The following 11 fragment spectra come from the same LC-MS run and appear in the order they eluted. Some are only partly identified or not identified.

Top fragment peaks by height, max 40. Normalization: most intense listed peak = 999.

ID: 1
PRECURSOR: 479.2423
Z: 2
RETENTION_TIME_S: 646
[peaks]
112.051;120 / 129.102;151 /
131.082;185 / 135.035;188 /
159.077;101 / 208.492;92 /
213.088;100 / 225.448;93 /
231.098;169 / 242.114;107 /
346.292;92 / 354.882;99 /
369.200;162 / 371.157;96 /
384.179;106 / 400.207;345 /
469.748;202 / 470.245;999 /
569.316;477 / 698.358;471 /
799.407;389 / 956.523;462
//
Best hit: SATEVTGHR
Confidence: near certain
Chemical formula: C38H64N14O15 | Calculated mass: 956.4676 Da | Cleavages seen: 5 of 8
Annotated peaks:
* 470.245 = y4
* 569.316 = y5
* 698.358 = y6
* 799.407 = y7
* 400.207 = y7(2+)
* 131.082 = a2
* 231.098 = int. TE
* 369.200 = y3
* 242.114 = b3-H2O
* 159.077 = b2
* 213.088 = int. TE-H2O
* 371.157 = b4-H2O

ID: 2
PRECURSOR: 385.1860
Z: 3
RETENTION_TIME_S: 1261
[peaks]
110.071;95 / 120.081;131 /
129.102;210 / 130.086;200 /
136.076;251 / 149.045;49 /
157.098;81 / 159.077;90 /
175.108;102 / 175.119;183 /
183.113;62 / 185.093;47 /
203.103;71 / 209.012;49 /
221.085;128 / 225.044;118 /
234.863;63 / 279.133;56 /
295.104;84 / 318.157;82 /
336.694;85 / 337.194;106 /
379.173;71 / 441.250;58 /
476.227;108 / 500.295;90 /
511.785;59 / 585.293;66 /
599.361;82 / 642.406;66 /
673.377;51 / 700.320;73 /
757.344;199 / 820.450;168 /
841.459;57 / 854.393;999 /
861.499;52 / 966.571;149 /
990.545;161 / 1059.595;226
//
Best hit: TTPPGDMAHAR
Confidence: near certain
Chemical formula: C47H76N16O16S | Calculated mass: 1152.5346 Da | Cleavages seen: 6 of 10
Annotated peaks:
* 854.393 = y8
* 757.344 = y7
* 175.119 = y1
* 476.227 = y9(2+)
* 175.108 = a2
* 110.071 = Imm-H
* 700.320 = y6
* 379.173 = y7(2+)
* 203.103 = b2
* 585.293 = y5
* 185.093 = b2-H2O

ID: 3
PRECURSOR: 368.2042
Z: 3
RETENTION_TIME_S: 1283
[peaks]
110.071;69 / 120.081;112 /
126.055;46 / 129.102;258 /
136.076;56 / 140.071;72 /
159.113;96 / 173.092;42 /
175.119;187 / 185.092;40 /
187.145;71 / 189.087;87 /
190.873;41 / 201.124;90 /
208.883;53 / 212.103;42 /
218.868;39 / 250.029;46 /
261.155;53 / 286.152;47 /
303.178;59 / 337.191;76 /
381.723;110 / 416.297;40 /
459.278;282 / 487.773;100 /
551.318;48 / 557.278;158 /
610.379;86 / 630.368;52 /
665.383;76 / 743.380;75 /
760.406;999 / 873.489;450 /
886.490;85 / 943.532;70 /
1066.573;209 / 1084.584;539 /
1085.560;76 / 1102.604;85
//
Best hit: QTISVDRQR
Confidence: near certain
Chemical formula: C44H79N17O16 | Calculated mass: 1101.5891 Da | Cleavages seen: 7 of 8
Annotated peaks:
* 760.406 = y6
* 873.489 = y7
* 459.278 = y3
* 175.119 = y1
* 557.278 = y4-NH3
* 487.773 = y8(2+)
* 201.124 = int. IS
* 1102.604 = precursor
* 337.191 = y5(2+)
* 743.380 = y6-NH3
* 303.178 = y2
* 286.152 = y2-NH3
* 212.103 = b2-H2O

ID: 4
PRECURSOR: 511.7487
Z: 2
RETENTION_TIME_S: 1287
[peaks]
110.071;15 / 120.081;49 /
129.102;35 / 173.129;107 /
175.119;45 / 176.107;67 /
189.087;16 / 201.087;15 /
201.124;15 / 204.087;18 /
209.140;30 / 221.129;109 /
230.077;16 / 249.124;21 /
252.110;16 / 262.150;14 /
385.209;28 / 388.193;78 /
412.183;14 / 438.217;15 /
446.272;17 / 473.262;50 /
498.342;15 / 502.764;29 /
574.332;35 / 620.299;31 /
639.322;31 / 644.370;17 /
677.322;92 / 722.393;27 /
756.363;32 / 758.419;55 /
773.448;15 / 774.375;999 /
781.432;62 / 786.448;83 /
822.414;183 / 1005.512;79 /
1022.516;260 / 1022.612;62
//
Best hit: FTPGSQTER
Confidence: near certain
Chemical formula: C43H67N13O16 | Calculated mass: 1021.4829 Da | Cleavages seen: 5 of 8
Annotated peaks:
* 774.375 = y7
* 221.129 = a2
* 677.322 = y6
* 120.081 = Imm-F
* 175.119 = y1
* 756.363 = y7-H2O
* 620.299 = y5
* 249.124 = b2
* 438.217 = y8(2+)

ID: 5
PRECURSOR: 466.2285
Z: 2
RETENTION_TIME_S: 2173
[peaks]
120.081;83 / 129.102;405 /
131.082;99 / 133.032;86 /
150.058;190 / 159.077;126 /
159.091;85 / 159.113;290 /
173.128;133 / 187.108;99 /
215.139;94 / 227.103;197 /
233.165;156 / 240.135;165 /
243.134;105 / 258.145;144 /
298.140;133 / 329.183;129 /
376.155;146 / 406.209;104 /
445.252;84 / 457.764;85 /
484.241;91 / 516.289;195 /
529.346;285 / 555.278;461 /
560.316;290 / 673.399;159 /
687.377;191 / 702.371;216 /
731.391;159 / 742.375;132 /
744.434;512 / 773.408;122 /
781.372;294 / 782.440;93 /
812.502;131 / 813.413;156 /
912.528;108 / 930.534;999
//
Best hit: GEQVSQNGL
Confidence: toss-up
Annotated peaks:
* 159.077 = a2
Likely co-fragmented peptide: KEPEAPEM [z=2] - y1 150.058, b2 258.145, y3 376.155, b4 484.241, b5 555.278, b7 781.372

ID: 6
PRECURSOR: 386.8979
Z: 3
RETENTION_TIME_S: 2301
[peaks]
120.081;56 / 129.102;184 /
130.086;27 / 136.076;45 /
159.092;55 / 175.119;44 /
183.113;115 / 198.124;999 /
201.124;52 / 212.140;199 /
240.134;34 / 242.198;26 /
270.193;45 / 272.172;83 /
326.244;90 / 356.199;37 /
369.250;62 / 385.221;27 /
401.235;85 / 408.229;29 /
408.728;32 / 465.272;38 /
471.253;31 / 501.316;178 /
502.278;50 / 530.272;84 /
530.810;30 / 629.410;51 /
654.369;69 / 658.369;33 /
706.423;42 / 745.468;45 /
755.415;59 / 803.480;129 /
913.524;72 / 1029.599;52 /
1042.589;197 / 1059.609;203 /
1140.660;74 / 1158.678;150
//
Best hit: RIMEKIRNV
Confidence: very likely
Chemical formula: C49H91N17O13S | Calculated mass: 1157.6703 Da | Cleavages seen: 4 of 8
Annotated peaks:
* 501.316 = y4
* 1158.678 = precursor
* 401.235 = b3
* 530.272 = b4
* 201.124 = b3(2+)
* 629.410 = y5
* 502.278 = a4
* 270.193 = b2
* 658.369 = b5
* 242.198 = a2

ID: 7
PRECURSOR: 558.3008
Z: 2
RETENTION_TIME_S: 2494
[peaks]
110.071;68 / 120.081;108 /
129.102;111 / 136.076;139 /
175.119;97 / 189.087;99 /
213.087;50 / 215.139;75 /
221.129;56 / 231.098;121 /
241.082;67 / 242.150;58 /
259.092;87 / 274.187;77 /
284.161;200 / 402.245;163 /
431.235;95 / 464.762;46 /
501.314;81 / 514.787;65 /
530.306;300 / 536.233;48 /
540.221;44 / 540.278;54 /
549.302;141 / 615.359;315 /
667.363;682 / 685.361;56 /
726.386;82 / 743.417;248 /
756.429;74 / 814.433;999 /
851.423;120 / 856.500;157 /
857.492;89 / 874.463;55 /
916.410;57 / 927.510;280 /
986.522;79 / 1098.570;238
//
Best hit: STIFHVQQR
Confidence: near certain
Chemical formula: C49H78N16O14 | Calculated mass: 1114.5883 Da | Cleavages seen: 7 of 8
Annotated peaks:
* 814.433 = y6
* 667.363 = y5
* 530.306 = y4
* 927.510 = y7
* 284.161 = b3-H2O
* 549.302 = precursor-H2O(2+)
* 120.081 = Imm-F
* 189.087 = b2
* 175.119 = y1
* 431.235 = y3
* 215.139 = int. TI
* 110.071 = Imm-H
* 514.787 = y8(2+)
* 685.361 = b6
Likely co-fragmented peptide: EELQNVQRV [z=2] - b2 259.092, y2 274.187, y3 402.245, y4 501.314, y5 615.359, y6 743.417, y7 856.500

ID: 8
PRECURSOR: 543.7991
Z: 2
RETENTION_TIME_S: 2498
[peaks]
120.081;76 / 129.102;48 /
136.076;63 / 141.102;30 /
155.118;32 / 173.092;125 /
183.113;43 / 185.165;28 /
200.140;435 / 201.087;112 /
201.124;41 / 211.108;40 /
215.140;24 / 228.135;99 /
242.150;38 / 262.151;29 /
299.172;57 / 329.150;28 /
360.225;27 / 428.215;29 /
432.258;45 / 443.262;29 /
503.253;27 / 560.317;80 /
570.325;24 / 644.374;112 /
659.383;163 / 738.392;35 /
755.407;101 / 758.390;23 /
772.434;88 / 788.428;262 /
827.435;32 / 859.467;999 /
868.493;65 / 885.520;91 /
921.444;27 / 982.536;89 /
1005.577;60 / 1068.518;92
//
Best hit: NIAEVQAVSR
Confidence: near certain
Chemical formula: C45H79N15O16 | Calculated mass: 1085.5829 Da | Cleavages seen: 6 of 9
Annotated peaks:
* 859.467 = y8
* 200.140 = a2
* 788.428 = y7
* 659.383 = y6
* 173.092 = int. AE-CO
* 201.087 = int. AE
* 228.135 = b2
* 560.317 = y5
* 299.172 = b3
* 432.258 = y4
* 211.108 = b2-NH3
* 428.215 = b4
* 262.151 = y2

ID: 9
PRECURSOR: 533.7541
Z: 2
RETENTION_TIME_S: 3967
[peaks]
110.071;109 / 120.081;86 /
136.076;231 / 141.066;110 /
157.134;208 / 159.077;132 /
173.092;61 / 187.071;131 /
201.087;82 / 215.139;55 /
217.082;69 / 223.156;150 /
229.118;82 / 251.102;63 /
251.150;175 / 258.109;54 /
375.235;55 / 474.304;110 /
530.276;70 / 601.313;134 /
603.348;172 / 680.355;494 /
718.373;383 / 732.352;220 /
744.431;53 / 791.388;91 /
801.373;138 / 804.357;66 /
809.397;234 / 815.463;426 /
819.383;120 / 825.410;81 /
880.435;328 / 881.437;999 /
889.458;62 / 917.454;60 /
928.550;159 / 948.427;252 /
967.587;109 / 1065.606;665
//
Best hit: GEAEFNRIM
Confidence: near certain
Chemical formula: C45H71N13O15S | Calculated mass: 1065.4913 Da | Cleavages seen: 5 of 8
Annotated peaks:
* 680.355 = y5
* 880.435 = y7
* 809.397 = y6
* 159.077 = a2
* 187.071 = b2
* 791.388 = y6-H2O
* 120.081 = Imm-F
* 804.357 = b7
* 889.458 = a8
* 917.454 = b8
* 258.109 = b3
Likely co-fragmented peptide: ALYDEVRTV [z=2] - y3 375.235, y4 474.304, y5 603.348, y6 718.373, y7 881.437

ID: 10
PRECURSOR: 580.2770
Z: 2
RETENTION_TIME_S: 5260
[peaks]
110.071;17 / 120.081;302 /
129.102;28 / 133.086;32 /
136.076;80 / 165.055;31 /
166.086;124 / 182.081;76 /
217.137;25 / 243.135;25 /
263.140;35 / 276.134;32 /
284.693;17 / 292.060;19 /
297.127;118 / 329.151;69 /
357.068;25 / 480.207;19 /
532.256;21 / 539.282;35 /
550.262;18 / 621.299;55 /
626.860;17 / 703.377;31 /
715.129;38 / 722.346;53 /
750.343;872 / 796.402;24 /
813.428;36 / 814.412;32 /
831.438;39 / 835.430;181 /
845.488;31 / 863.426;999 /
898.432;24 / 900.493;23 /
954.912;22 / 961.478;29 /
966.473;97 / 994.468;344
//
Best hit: REYTAEIMF
Confidence: near certain
Chemical formula: C52H78N12O16S | Calculated mass: 1158.5379 Da | Cleavages seen: 5 of 8
Annotated peaks:
* 863.426 = b7
* 750.343 = b6
* 994.468 = b8
* 120.081 = Imm-F
* 835.430 = a7
* 166.086 = y1
* 297.127 = y2
* 966.473 = a8
* 136.076 = Imm-Y
* 621.299 = b5
* 722.346 = a6
* 243.135 = int. EI
* 532.256 = b4-H2O
* 550.262 = b4

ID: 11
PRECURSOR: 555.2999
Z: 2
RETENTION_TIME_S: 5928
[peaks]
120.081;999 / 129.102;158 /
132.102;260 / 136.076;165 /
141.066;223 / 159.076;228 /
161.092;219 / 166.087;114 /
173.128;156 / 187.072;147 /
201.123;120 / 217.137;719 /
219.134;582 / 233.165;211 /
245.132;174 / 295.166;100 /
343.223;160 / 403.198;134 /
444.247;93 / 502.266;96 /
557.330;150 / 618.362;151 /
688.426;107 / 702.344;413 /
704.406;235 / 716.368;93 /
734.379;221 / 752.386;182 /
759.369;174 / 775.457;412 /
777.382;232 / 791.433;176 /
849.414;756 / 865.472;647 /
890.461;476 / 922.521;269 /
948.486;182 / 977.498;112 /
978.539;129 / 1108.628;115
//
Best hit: MLLEKSFEL
Confidence: likely
Annotated peaks:
* 120.081 = Imm-F
* 217.137 = a2
* 865.472 = y7
* 132.102 = y1
* 734.379 = y6-H2O
* 752.386 = y6
* 245.132 = b2
* 978.539 = y8

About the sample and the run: The analysed material came from Homo sapiens. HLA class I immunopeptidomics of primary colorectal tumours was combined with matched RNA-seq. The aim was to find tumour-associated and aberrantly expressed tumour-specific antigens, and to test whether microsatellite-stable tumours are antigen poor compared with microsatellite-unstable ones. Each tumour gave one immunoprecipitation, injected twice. The sample: material: primary tumor tissue (colon); clinical group: colorectal adenocarcinoma; extract: HLA class I peptides (W6/32 immunoprecipitation). Take into account that no protease digestion was applied to these peptides. Mass spectrometer: Orbitrap Ascend.